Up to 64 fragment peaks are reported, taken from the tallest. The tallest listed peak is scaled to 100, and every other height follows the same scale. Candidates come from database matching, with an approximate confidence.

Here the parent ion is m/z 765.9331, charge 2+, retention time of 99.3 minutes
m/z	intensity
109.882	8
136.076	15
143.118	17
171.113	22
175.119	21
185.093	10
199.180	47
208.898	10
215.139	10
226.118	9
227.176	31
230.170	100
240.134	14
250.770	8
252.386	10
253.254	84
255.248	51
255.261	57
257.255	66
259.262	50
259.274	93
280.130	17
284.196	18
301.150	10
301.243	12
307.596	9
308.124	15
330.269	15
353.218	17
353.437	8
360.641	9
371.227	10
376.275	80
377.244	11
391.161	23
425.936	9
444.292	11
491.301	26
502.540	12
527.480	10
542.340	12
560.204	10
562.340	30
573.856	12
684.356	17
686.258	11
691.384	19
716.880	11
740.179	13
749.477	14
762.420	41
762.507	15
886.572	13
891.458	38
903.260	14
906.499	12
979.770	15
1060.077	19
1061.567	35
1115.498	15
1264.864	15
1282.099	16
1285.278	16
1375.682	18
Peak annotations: 376.275 [y1]; 491.301 [y2]; 562.340 [y3]; 691.384 [y4]; 762.420 [y5]; 891.458 [y6]; 1061.567 [y8]; 227.176 [b2]; 284.196 [b3]; 371.227 [b4]; 353.218 [b4-H2O]; 199.180 [a2]; 301.150 [internal-GSVG]; 230.170 [intact tag]
Putative peptide: IIGSVGIEAEADK(+229.16) - 99%
Modifications: a TMT 6/10/11-plex tag on K13
Precursor mass error: +0.8 ppm
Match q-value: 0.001
Residues the ladder does not order: G6-I7

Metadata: The origin of the sample is Mytilus galloprovincialis. Sample conditions: run type: fraction series; material: hemocytes; tmt mix: 5 control and 5 Vibrio splendidus infected pools; fraction: high pH fraction 3. Proteins were subjected to digestion with trypsin. Recorded on LTQ Orbitrap Elite.